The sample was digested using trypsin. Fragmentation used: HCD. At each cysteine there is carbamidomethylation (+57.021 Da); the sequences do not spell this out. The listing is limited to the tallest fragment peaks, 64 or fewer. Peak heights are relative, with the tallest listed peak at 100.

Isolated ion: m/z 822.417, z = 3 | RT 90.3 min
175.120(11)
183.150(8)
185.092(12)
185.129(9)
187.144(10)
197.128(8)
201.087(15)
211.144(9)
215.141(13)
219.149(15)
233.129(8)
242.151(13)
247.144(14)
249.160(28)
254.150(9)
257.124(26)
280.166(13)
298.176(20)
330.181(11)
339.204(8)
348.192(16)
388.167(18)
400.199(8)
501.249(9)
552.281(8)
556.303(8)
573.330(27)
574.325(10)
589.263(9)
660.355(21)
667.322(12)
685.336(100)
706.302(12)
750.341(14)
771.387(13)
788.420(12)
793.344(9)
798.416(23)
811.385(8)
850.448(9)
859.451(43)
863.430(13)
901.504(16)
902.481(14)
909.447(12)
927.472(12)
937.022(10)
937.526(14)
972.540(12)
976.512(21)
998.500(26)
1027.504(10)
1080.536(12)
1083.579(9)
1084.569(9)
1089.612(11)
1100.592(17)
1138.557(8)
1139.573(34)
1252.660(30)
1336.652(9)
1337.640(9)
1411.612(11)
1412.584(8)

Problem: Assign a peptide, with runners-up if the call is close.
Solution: VFTLAESLGGYESLAELPSIMTH, probability 99%

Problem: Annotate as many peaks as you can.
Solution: 257.124 [y2] | 388.167 [y3] | 501.249 [y4] | 685.336 [y6] | 798.416 [y7] | 927.472 [y8] | 998.500 [y9] | 556.303 [y10++] | 247.144 [b2] | 348.192 [b3] | 667.322 [y6-H2O] | 909.447 [y8-H2O] | 330.181 [b3-H2O] | 1336.652 [b13-H2O] | 219.149 [a2] | 280.166 [int(LPS-H2O)] | 298.176 [int(LPS)]